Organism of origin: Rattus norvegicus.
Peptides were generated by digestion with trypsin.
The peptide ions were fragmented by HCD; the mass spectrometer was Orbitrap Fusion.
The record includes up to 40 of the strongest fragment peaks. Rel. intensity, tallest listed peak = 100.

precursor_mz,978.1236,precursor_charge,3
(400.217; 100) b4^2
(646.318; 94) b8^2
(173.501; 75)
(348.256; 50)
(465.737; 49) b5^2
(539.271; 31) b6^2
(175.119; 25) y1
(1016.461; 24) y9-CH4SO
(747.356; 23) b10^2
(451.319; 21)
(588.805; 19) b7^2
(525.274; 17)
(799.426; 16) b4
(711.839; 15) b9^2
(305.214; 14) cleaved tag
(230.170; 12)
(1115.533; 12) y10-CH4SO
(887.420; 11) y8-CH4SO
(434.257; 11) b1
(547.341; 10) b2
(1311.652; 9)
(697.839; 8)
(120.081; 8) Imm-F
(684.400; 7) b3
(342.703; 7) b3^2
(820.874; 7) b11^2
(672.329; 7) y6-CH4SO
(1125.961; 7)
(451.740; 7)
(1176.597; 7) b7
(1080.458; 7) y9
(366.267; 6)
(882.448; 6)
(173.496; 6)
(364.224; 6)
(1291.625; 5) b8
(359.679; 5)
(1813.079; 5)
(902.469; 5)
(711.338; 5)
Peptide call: (tmtpro)-ELHDMFVDMAM(ox)LVESQGEM(ox)IDR (confidence 99%)
Elemental formula: C117[13C]7H199N29[15N]2O42S4; Calculated mass: 2931.3447 Da; Precursor error: +1.4 ppm; Bonds covered: 13 of 21; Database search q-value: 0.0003; Protein's organism: Rattus norvegicus; Neutral mass: 2931.349 Da; Order taken from the database: L12-V13, E14-D21